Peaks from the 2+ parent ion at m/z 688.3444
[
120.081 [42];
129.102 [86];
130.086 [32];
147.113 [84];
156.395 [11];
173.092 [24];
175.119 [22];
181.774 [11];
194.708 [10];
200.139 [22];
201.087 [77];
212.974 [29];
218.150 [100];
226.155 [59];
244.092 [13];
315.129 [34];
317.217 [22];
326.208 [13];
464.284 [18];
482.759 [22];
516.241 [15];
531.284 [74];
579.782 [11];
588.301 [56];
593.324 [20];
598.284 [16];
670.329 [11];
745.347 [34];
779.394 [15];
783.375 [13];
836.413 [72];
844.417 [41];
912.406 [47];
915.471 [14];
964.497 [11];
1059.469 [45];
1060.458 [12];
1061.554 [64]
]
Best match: AENPKGADEFVAK
P(correct): 99%
Modified residues: none | Molecular formula: C60H94N16O21 | Backbone bonds with an ion: 10 of 12 | From protein: Hydroxyacyl-coenzyme A dehydrogenase, mitochondrial (HADH, F1N338) | Location: 83-95 | Taxon: Bos taurus | Termini: one end was not made by the enzyme
Annotation: 120.081 [imm F]; 129.102 [y1-H2O]; 130.086 [y1-NH3]; 147.113 [y1]; 173.092 [a2]; 200.139 [y2-H2O]; 201.087 [b2]; 218.150 [y2]; 226.155 [internal PK]; 244.092 [internal EN]; 315.129 [b3]; 317.217 [y3]; 464.284 [y4]; 482.759 [y9(2+)]; 531.284 [y10(2+)]; 579.782 [b11(2+)]; 588.301 [y11(2+)]; 593.324 [y5]; 598.284 [internal PKGADE]; 779.394 [y7]; 783.375 [b8]; 836.413 [y8]; 912.406 [b9]; 964.497 [y9]; 1059.469 [b10]; 1061.554 [y10]

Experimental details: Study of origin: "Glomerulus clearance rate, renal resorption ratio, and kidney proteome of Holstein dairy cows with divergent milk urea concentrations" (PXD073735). The origin of the sample is Bos taurus. Cleaved with trypsin. The mass spectrometer used for acquisition was Q Exactive HF.